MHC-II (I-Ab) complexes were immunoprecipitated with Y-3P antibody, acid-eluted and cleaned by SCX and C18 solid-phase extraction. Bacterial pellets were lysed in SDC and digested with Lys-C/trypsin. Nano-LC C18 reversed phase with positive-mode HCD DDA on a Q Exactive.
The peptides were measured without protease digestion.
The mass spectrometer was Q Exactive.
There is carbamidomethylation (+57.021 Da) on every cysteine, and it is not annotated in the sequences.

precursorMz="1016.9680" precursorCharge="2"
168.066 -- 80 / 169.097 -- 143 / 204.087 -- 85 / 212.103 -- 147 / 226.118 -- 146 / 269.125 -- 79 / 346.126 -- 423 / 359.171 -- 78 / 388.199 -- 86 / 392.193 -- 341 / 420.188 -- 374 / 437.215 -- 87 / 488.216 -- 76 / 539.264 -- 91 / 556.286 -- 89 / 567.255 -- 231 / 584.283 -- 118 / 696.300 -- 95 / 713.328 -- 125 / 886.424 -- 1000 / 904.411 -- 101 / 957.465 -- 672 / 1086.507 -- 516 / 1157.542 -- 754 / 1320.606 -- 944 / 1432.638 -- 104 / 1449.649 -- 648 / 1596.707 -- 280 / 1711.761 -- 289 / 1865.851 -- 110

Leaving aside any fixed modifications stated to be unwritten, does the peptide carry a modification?
None to report.

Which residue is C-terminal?
Aspartate (D)

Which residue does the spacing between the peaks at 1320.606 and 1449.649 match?
Subtraction gives 129.043, which matches the residue mass of glutamate (E) (129.043).

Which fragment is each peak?
346.126 y3; 886.424 y8; 957.465 y9; 1086.507 y10; 1157.542 y11; 1320.606 y12; 1449.649 y13; 1596.707 y14; 904.411 y16^2+; 169.097 b2; 226.118 b3; 437.215 b5; 584.283 b6; 713.328 b7; 420.188 b5-17; 567.255 b6-17; 696.300 b7-17; 556.286 a6; 212.103 int PN; 269.125 int GPN; 359.171 int PNF; 488.216 int PNFE

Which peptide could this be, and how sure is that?
PAGPNFEYAEAPSRLSPDD, probability 0.98

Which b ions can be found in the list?
b2, b3, b5, b6 and b7.

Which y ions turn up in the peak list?
y3, y8, y9, y10, y11, y12, y13, y14 and y16.

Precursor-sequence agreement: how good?
+2.0 ppm, based on a calculated m/z of 1016.9660.

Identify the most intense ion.
It is y8 at m/z 886.424: the last 8 residues (PSRLSPDD), charge 1+.